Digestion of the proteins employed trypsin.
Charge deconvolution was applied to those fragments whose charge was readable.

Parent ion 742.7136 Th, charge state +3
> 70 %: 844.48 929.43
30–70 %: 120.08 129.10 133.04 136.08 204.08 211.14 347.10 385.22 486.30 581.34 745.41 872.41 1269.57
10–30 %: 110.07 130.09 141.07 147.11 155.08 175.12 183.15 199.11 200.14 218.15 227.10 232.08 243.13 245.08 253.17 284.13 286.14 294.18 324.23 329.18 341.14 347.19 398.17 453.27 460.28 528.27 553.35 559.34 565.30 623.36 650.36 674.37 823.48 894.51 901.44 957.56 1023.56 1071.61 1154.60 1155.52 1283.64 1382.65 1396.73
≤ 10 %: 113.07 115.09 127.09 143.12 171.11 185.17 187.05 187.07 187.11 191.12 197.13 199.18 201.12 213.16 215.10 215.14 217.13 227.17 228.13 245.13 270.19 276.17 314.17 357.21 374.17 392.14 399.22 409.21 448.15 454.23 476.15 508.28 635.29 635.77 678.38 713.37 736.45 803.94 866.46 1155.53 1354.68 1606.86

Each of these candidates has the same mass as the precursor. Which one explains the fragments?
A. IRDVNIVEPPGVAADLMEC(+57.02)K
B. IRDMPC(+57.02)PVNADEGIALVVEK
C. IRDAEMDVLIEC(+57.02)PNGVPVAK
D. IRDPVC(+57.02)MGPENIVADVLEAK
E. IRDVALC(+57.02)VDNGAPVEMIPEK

Answer: D

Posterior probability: 99%
Peak annotations: [(147.11, "y1"), (218.15, "y2"), (347.19, "y3"), (460.28, "y4"), (559.34, "y5"), (674.37, "y6"), (745.41, "y7"), (844.48, "y8"), (957.56, "y9"), (1071.61, "y10"), (270.19, "b2"), (385.22, "b3"), (581.34, "b5"), (872.41, "b7"), (929.43, "b8"), (1155.53, "b10"), (1269.57, "b11"), (635.29, "b11++"), (1382.65, "b12"), (129.10, "y1-H2O"), (130.09, "y1-NH3"), (200.14, "y2-H2O"), (201.12, "y2-NH3"), (329.18, "y3-H2O"), (253.17, "b2-NH3"), (127.09, "b2-NH3++"), (901.44, "a8"), (284.13, "int GPE"), (286.14, "int VAD"), (314.17, "int LEA"), (341.14, "int PEN"), (398.17, "int GPEN"), (399.22, "int IVAD"), (454.23, "int PENI"), (133.04, "imm(C(cam))")]